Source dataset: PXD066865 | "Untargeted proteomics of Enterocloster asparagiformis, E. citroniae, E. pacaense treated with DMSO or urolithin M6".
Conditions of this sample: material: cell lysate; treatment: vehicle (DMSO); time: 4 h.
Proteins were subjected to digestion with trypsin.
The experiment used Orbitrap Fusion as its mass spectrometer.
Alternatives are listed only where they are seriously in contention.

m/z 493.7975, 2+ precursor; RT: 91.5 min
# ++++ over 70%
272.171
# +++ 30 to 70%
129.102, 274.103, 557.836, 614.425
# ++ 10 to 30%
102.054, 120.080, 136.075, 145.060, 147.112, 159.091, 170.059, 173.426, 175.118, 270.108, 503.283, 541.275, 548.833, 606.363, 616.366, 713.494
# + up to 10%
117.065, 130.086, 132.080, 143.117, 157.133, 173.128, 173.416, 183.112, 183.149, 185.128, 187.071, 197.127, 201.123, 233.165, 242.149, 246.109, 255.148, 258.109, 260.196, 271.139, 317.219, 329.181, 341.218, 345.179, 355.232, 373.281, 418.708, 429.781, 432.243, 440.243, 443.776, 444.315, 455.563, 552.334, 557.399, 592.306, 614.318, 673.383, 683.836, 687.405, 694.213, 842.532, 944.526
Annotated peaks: 102.054 (Imm-E), 117.065 (a2), 129.102 (y1-H2O), 130.086 (y1-NH3), 145.060 (b2), 147.112 (y1), 242.149 (internal-GLA), 246.109 (a3), 260.196 (y2), 274.103 (b3), 341.218 (internal-VGLA), 355.232 (internal-GLAI), 373.281 (y3), 444.315 (y4), 557.399 (y5), 614.318 (b7), 614.425 (y6), 713.494 (y7), 842.532 (y8)
Plausible peptides:
- SGEVGLAILK - 0.99
Monoisotopic mass: 985.5808 Da | Error: -0.4 ppm | Backbone bonds with an ion: 8 of 9 | Source protein: Imidazole glycerol phosphate synthase subunit HisH (hisH, C0D5A3) | Position in protein: 189-198 | Taxon: [Clostridium] asparagiforme